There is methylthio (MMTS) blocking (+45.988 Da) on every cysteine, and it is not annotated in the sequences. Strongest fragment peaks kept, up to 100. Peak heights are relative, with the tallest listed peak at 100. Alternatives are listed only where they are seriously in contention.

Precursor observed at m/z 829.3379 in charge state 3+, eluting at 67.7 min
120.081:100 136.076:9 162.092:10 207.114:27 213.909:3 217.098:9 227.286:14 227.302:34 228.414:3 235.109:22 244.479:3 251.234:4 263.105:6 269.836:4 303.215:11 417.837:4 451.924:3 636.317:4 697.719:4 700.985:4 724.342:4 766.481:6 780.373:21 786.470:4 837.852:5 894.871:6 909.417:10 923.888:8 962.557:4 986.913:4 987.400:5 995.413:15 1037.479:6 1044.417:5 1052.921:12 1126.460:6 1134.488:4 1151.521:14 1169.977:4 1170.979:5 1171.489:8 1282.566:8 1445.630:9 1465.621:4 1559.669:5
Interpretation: FSFDGSGNDNYMNQEGSSMDRK - 99%
Elemental formula: C101H148N30O40S2
Theoretical neutral mass: 2484.9911 Da
Matched intensity: 69%
Bonds covered: 15 of 21
Source protein: Sucrose-phosphate synthase 1 (SPS1, Q94BT0)
Position in protein: 705-726
Observed mass: 2484.992 Da
Stretches of unproven order: G5-G7, G16-S17, S18-D20, R21-K22
Peaks accounted for:
immonium F 120.08
immonium Y 136.08
a2 207.11
b2-H2O 217.10
b2 235.11
int(FD) 263.11
y2 303.22
y5 636.32
y7 780.37
y14^2 837.85
y15^2 894.87
y8 909.42
y18^2 995.41
y9 1037.48
y19-NH3^2 1044.42
y19^2 1052.92
y20^2 1126.46
y10-NH3 1134.49
y10 1151.52
y21^2 1169.98
y11 1282.57
y12 1445.63
y13 1559.67

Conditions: Biological source: Arabidopsis thaliana. Recorded for this sample: strain: Col-0; material: seedlings, 7-day-old; extract: streptavidin pull-down of biotinylated proteins, on-bead trypsin digest. The proteins underwent trypsin digestion. Instrument and fragmentation method: Orbitrap Exploris 480, HCD.